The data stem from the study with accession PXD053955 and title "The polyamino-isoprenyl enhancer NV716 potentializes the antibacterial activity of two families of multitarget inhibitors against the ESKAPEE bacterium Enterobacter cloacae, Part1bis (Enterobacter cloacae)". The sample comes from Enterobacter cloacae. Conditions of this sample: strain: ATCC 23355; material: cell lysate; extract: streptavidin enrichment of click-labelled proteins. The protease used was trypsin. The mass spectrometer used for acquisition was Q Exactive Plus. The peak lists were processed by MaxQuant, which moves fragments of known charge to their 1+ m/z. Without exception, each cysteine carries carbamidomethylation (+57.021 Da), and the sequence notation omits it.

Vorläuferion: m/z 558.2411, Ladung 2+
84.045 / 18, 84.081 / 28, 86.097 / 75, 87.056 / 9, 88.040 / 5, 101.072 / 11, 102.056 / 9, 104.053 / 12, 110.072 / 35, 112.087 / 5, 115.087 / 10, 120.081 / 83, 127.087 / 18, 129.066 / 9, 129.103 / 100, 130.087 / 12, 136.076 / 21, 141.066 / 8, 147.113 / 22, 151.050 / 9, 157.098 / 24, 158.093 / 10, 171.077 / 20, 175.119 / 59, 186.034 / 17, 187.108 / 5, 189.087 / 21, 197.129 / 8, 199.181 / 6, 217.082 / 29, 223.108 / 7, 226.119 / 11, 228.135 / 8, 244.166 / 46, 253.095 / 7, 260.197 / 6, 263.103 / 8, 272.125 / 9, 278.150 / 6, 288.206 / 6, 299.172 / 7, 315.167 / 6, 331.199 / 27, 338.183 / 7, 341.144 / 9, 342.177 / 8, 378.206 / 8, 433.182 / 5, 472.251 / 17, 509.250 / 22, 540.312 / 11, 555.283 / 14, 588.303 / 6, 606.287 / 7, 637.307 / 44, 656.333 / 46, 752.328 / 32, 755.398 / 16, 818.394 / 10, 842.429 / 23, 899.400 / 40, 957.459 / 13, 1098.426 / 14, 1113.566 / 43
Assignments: 175.119 -> y(1) +R | 338.183 -> y(2) +Y | 509.250 -> y(4) +GN | 637.307 -> y(5) +Q | 752.328 -> y(6) +D | 899.400 -> y(7) +F | 217.082 -> b(2) +TD | 158.093 -> y(1)-NH3 | 189.087 -> a(2) | 84.045 -> immonium Q-NH3 | 87.056 -> immonium N | 88.040 -> immonium D | 101.072 -> immonium Q | 112.087 -> immonium R-NH3 | 120.081 -> immonium F | 136.076 -> immonium Y
Best match: TDFDQGNYR - 99%
Chemical formula: C47H66N14O18; Calculated monoisotopic mass: 1114.4680 Da; Precursor mass error: -0.3 ppm; Intensity explained: 33%; Bonds covered: 6 of 8; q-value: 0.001; Order not fixed by the main ion series: T1-D2, G6-N7